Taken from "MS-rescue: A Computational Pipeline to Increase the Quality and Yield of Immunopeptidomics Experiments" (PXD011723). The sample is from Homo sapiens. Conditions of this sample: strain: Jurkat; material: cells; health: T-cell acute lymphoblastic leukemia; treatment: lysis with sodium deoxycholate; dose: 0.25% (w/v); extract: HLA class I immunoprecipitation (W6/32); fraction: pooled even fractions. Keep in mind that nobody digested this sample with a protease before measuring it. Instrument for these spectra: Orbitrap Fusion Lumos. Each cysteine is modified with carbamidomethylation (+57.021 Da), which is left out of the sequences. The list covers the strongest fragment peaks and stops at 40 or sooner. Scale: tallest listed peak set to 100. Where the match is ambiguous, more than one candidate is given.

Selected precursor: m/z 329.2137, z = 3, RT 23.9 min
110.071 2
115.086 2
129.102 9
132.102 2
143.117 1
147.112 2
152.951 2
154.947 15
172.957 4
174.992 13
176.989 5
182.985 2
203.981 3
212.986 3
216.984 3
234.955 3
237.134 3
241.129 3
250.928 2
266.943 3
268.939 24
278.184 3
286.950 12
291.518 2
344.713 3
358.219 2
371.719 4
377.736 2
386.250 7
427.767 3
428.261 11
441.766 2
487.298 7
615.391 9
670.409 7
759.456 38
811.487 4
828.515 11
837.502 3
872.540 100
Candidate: LTRKGARAL - 99%
Modified residues: none; Calculated mass: 984.6192 Da; Error: +0.0 ppm; Matched intensity: 44%; Bonds covered: 5 of 8; Organism: Homo sapiens; Observed mass: 984.619 Da; Order not fixed by the main ion series: G5-A8
Matched peaks:
110.071 2 ?
115.086 2 ?
129.102 9 ?
132.102 2 y1
143.117 1 ?
147.112 2 ?
152.951 2 ?
154.947 15 ?
172.957 4 ?
174.992 13 ?
176.989 5 ?
182.985 2 ?
203.981 3 ?
212.986 3 ?
216.984 3 ?
234.955 3 ?
237.134 3 ?
241.129 3 ?
250.928 2 ?
266.943 3 ?
268.939 24 ?
278.184 3 ?
286.950 12 ?
291.518 2 y8+++
344.713 3 ?
358.219 2 ?
371.719 4 ?
377.736 2 y7-NH3++
386.250 7 y7++
427.767 3 b8++
428.261 11 y8-NH3++
441.766 2 ?
487.298 7 y5
615.391 9 y6
670.409 7 ?
759.456 38 ?
811.487 4 ?
828.515 11 ?
837.502 3 b8-NH3
872.540 100 y8